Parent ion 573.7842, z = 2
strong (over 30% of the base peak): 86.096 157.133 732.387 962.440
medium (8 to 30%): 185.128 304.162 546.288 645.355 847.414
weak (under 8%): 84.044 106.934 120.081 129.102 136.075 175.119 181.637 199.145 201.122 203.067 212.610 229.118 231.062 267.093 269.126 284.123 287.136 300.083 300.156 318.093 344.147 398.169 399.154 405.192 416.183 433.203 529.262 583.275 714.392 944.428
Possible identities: {"AIDDSVLEER": 0.99}
Elemental formula: C47H79N13O20
Monoisotopic mass: 1145.5564 Da
Explained intensity: 94%
Bonds covered: 8 of 9
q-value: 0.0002
Precursor neutral mass: 1145.554 Da
Termini: one end was not made by the enzyme
Stretches of unproven order: A1-I2
Peaks accounted for: 175.119 is y1, 304.162 is y2, 433.203 is y3, 546.288 is y4, 645.355 is y5, 732.387 is y6, 847.414 is y7, 962.440 is y8, 185.128 is b2, 300.156 is b3, 287.136 is y2-17, 529.262 is y4-17, 944.428 is y8-18, 583.275 is b6-18, 157.133 is a2, 201.122 is internal-ID-28, 203.067 is internal-DS, 229.118 is internal-ID, 231.062 is internal-DD, 300.083 is internal-DDS-18, 318.093 is internal-DDS, 344.147 is internal-IDD, 84.044 is immonium E-18, 86.096 is immonium L/I

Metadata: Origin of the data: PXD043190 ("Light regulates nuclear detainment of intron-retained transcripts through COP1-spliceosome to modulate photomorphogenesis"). Biological source: Arabidopsis thaliana. The sample: genotype: DCS2 overexpression (YFP tag); treatment: immunoprecipitation bait DCS2 (YFP tag). Proteolysis: trypsin. The spectra come from Orbitrap Fusion, and fragmentation was by HCD.